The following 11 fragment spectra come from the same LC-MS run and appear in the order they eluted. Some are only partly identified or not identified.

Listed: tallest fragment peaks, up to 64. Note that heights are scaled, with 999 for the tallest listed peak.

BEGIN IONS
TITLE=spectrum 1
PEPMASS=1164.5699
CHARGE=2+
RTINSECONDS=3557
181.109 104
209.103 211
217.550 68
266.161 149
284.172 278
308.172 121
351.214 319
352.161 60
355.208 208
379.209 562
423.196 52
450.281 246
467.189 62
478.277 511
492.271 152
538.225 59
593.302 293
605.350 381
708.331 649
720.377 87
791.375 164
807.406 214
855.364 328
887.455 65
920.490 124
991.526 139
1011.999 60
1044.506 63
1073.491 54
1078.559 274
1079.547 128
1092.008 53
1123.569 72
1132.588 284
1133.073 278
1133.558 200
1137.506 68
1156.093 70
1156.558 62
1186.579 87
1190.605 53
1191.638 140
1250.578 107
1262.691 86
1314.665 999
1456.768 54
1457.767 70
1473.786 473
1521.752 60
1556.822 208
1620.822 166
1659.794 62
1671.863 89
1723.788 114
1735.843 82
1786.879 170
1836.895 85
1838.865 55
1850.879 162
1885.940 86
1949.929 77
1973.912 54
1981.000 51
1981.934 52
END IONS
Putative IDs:
1. AVAHVDDM[Oxidation]PNALSALSDLHAHK	near certain
Assignments:
181.109  int. AH-CO
209.103  int. AH
266.161  y2-H2O
284.172  y2
308.172  int. VAH
351.214  a4
352.161  int. HVD
355.208  y3
379.209  b4
423.196  int. AHVD
450.281  a5
467.189  int. HVDD
478.277  b5
492.271  y4
593.302  b6
605.350  y5
708.331  b7
720.377  y6
807.406  y7
855.364  b8
920.490  y8
991.526  y9
1073.491  b11-CH4SO
1078.559  y10
1137.506  b11
1186.579  b12-CH4SO
1191.638  y11
1250.578  b12
1262.691  y12
1456.768  y14-NH3
1457.767  y14-NH3 isotope
1473.786  y14
1521.752  b15
1556.822  y15-CH4SO
1620.822  y15
1659.794  b17-CH4SO
1723.788  b17
1735.843  y16
1786.879  y17-CH4SO
1836.895  b18
1850.879  y17
1885.940  y18-CH4SO
1949.929  y18
1973.912  b19

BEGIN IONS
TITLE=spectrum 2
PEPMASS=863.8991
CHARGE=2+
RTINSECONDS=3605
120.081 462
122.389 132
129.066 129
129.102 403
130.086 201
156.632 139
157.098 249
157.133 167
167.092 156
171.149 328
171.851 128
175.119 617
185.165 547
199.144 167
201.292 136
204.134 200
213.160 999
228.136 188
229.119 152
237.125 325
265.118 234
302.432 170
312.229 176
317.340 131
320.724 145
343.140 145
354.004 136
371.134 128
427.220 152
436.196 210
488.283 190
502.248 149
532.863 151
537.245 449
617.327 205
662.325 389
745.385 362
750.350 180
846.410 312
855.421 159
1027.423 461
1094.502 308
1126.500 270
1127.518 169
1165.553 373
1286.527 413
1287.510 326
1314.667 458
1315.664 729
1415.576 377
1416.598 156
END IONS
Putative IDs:
1. LVVEC[Carbamidomethyl]VM[Dioxidation]NNVTC[Carbamidomethyl]TR	very likely
Assignments:
175.119  y1
185.165  a2
213.160  b2
312.229  b3
436.196  y3
537.245  y4
750.350  y6
1027.423  y8
1126.500  y9
1286.527  y10
1415.576  y11

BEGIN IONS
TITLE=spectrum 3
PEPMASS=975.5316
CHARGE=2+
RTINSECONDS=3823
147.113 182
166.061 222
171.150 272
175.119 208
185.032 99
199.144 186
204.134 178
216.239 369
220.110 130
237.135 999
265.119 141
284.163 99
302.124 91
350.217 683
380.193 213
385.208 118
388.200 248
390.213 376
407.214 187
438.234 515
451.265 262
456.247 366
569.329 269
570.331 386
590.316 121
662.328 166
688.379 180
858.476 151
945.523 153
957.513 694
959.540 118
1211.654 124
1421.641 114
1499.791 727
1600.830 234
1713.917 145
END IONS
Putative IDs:
1. VHLTPEEK[Carbamidomethyl]TAVNALWGK	long shot
2. VHLTPEE[Carbamidomethyl]KTAVNALWGK	long shot
3. VHLTPE[Carbamidomethyl]EKTAVNALWGK	long shot
Assignments, assuming the first:
147.113  y1
204.134  y2
237.135  b2
350.217  b3
390.213  y3
451.265  b4
688.379  y6
858.476  y8
959.540  y9
1499.791  y13
1600.830  y14
1713.917  y15

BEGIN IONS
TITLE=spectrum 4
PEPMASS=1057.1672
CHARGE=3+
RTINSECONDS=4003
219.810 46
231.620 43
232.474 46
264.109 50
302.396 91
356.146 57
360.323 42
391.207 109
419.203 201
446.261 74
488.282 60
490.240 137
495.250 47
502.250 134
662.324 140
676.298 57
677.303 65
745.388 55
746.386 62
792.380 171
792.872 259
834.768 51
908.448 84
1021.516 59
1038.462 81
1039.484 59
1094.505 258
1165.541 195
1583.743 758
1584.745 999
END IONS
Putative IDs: not identified

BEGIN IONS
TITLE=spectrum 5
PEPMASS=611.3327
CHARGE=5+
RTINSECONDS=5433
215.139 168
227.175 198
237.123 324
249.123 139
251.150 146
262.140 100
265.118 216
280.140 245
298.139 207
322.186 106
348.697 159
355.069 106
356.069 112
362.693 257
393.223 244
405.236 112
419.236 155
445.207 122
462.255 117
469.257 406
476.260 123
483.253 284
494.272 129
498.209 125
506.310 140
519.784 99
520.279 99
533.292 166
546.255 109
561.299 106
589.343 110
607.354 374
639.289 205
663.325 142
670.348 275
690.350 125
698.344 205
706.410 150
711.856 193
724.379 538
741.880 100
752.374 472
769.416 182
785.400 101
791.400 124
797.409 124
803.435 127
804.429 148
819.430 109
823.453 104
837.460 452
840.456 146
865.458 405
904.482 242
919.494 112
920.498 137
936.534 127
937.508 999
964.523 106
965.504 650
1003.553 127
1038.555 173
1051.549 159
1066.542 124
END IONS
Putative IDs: unknown

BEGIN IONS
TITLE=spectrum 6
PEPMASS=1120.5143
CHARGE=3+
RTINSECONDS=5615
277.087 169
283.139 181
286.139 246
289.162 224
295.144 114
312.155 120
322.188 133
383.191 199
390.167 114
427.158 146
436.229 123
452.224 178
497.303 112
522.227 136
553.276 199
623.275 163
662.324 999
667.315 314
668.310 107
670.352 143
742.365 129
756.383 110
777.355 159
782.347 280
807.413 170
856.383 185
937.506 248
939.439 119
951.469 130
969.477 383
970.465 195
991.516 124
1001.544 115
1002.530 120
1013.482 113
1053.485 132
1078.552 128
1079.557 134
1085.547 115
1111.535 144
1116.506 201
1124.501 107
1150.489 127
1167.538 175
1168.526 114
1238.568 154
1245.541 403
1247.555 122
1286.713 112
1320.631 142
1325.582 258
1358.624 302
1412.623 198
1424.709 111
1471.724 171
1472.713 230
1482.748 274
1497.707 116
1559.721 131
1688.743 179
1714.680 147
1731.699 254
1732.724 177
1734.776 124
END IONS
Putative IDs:
1. DSHSLTTNIM[Oxidation]EILRGDFSSANN[Deamidated]RDNTYNR selected as M+1	toss-up
2. DSHSLTTNIM[Oxidation]EILRGDFSSANNRDN[Deamidated]TYNR selected as M+1	long shot
3. DSHSLTTNIM[Oxidation]EILRGDFSSAN[Deamidated]NRDNTYNR selected as M+1	long shot
Assignments, assuming the first:
277.087  int. M[Oxidation]E
289.162  y2
390.167  int. IM[Oxidation]E
427.158  b4
452.224  y3
522.227  b5-H2O
553.276  y4
623.275  b11^2+
667.315  y5
782.347  y6
856.383  b8
951.469  b9-H2O
969.477  b9
1053.485  y8
1116.506  b10
1150.489  y9-NH3
1238.568  y10
1245.541  b11
1325.582  y11
1358.624  b12
1412.623  y12
1471.724  b13
1714.680  y15-NH3
1731.699  y15

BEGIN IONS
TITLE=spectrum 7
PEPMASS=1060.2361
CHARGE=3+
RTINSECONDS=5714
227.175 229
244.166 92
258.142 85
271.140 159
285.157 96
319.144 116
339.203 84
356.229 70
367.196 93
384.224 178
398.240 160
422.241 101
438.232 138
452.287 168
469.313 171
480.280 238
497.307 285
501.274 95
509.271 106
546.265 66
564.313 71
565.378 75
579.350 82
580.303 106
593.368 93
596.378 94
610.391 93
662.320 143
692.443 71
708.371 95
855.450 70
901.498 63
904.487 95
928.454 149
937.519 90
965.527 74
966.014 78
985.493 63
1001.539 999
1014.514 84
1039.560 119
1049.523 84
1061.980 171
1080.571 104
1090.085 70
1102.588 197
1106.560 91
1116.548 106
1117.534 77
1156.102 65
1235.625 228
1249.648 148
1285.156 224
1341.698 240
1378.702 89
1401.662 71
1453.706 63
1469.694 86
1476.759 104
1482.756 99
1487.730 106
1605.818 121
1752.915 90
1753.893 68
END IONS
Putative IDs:
1. LLGNVLVC[Carbamidomethyl]VLAHHFGK[Acetyl]EFTPPVQAAYQK	very likely
Assignments:
227.175  b2
258.142  y2-NH3
271.140  int. GNV
285.157  int. LGN
384.224  int. LGNV
398.240  b4
422.241  int. PPVQ
438.232  y3
469.313  a5
480.280  b5-NH3
497.307  b5
501.274  y9^2+
509.271  y4
564.313  int. PPVQAA
580.303  y5
593.368  b6-NH3
610.391  b6
692.443  b7-NH3
708.371  y6
904.487  y8
965.527  b17^2+
1001.539  y9
1049.523  y18^2+
1080.571  b19-H2O^2+
1102.588  y10
1235.625  y21^2+
1249.648  y11
1285.156  y22^2+
1341.698  y23^2+
1378.702  y12
1476.759  y26^2+
1605.818  y14
1752.915  y15

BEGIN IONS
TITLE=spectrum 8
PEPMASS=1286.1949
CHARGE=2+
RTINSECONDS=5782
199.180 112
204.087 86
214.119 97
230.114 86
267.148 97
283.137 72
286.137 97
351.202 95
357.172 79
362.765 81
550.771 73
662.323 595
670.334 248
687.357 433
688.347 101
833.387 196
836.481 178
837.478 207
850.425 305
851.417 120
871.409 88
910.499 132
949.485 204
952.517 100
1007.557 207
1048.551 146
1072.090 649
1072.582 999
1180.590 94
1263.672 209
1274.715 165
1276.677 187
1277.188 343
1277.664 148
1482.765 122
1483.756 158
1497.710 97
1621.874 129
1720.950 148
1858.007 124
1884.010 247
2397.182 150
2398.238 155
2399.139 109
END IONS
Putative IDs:
1. VNVDEVGGEALGRLLVVYPWTQR selected as M+1	very likely
Assignments:
214.119  b2
230.114  int. TQ
286.137  int. EVG
670.334  y5-NH3
687.357  y5
833.387  y6-NH3
836.481  y14^2+
850.425  y6
949.485  y7
1007.557  y18^2+
1048.551  y8
1072.090  y19^2+
1274.715  y10
1276.677  parent-H2O^2+
1277.188  parent-H2O^2+ isotope
1621.874  b16
1720.950  b17
1858.007  y16
1884.010  b18

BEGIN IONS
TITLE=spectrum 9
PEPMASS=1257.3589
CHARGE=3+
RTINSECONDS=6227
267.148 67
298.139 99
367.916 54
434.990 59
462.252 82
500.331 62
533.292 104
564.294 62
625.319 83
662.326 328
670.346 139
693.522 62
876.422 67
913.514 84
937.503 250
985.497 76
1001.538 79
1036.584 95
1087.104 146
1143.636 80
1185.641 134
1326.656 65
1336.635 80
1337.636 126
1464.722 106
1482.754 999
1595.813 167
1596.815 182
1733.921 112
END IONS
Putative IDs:
1. VDPVNFKLLSHSLLVTLASHLPSDFTPAVHASLDK selected as M+1	toss-up
2. VDPVN[Deamidated]FKLLSHSLLVTLASHLPSDFTPAVHASLDK	long shot
Assignments, assuming the first:
267.148  y5^2+
462.252  y4
533.292  y5
670.346  y6
913.514  b8
937.503  y9
1185.641  y33^3+

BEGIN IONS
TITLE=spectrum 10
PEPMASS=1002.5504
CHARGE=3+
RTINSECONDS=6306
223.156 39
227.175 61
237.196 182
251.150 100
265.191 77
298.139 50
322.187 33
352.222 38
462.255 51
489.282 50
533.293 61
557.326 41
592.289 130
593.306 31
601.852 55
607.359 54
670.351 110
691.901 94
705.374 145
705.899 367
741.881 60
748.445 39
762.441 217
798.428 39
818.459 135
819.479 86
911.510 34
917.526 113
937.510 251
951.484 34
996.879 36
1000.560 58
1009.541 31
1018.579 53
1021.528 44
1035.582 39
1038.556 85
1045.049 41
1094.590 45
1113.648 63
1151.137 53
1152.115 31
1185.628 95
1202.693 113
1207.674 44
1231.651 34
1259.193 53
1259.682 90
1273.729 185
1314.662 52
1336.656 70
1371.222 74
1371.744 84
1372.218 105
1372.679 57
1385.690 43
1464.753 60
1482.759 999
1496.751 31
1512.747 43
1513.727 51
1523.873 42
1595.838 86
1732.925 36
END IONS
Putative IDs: unassigned

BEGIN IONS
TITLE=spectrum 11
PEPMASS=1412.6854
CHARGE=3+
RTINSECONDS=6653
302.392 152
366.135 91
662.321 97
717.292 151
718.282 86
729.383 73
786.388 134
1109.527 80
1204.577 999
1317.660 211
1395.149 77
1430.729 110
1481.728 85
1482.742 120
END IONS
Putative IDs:
1. EFGTNWPVYM[Oxidation]TKPDGTYIVMTVQELLPSSFGPEDLQK selected as M+2	long shot
2. EFGTNWPVYMTKPDGTYIVM[Oxidation]TVQELLPSSFGPEDLQK selected as M+2	long shot
Assignments, assuming the first:
717.292  b6-H2O
718.282  b6-NH3
729.383  y6
786.388  y7
1204.577  y11
1317.660  y12
1430.729  y13

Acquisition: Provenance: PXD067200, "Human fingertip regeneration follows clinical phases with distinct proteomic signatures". Species sampled: Homo sapiens. Experimental condition: material: wound fluid; clinical group: fingertip amputation wound; treatment: silicone finger cap. Protease for the digest: trypsin. Tandem mass spectra were obtained on Q Exactive HF.